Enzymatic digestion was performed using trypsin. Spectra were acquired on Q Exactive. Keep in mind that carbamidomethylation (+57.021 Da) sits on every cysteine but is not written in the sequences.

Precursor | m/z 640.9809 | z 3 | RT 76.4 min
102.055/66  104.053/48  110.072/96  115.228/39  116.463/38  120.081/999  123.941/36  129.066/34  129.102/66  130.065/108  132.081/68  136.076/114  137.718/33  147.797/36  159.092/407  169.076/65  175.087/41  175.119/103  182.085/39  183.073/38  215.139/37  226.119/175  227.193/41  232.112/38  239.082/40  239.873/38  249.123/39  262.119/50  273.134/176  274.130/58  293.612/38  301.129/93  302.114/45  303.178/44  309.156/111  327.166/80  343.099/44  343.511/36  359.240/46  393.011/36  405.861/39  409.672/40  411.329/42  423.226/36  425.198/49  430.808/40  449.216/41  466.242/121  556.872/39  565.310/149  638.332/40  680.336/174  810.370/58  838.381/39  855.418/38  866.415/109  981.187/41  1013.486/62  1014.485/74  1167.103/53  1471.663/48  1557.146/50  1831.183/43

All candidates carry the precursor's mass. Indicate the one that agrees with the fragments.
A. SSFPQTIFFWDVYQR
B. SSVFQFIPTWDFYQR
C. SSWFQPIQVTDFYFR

SSFPQTIFFWDVYQR (A).

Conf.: very high
Interpreted peaks:
imm F: 120.081
imm Y: 136.076
imm W: 159.092
y1: 175.119
TI internal: 215.139
PQ internal: 226.119
WD internal: 302.114
y2: 303.178
PQT-18 internal: 309.156
PQT internal: 327.166
y6-17^2: 425.198
y3-17: 449.216
y3: 466.242
y4: 565.310
y5: 680.336
y6: 866.415
y7: 1013.486
y7 isotope: 1014.485